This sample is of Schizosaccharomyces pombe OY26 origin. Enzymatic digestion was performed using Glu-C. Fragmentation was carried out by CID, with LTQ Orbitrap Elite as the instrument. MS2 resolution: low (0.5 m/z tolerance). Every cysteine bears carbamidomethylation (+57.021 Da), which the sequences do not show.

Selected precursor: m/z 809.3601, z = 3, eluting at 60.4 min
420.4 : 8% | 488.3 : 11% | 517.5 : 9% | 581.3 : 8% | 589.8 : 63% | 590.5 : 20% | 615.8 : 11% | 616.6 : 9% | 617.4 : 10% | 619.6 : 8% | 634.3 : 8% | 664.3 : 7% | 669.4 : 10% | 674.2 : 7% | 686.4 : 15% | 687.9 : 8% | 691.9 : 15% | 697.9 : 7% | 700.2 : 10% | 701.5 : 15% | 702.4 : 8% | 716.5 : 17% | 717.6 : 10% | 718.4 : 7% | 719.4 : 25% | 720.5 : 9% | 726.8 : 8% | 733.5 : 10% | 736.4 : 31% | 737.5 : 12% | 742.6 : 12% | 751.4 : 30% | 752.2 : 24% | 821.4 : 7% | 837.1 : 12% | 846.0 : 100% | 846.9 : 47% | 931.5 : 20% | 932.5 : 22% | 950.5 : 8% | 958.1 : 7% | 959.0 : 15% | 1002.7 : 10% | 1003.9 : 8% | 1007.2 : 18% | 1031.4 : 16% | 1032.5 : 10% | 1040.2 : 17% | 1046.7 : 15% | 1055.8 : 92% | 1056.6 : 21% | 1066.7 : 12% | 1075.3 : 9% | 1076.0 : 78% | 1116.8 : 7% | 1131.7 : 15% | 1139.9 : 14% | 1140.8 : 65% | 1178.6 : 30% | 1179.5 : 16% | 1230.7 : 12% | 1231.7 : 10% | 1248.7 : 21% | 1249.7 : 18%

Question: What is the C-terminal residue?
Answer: Glutamate (E).

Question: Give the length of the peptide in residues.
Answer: Residues: 22.

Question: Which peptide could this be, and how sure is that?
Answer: TTNPPPQPQASEPMEEDKTAEE (confidence 0.99)

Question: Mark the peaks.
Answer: 589.8 y10²⁺; 664.3 b13-H2O²⁺; 674.2 y6-H2O; 697.9 y12²⁺; 719.4 b7-NH3; 720.5 b7-NH3 iso1; 733.5 y13²⁺; 736.4 b7; 737.5 b7 iso1; 821.4 y7; 846.0 y15²⁺; 950.5 y8; 1007.2 y18²⁺; 1040.2 b19²⁺; 1055.8 y19²⁺; 1066.7 b20-H2O²⁺; 1178.6 y10; 1179.5 y10 iso1; 1248.7 b12; 1249.7 b12 iso1

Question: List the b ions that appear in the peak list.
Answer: b7, b12 and b19.

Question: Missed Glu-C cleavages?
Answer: No cut occurred after E15, E16 and E21, so the count is 3.

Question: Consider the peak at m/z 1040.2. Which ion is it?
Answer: The peak at m/z 1040.2 is assigned to b19²⁺, which represents the first 19 residues (TTNPPPQPQASEPMEEDKT), charge 2+.

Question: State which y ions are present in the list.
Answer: y7, y8, y10, y12, y13, y15, y18 and y19.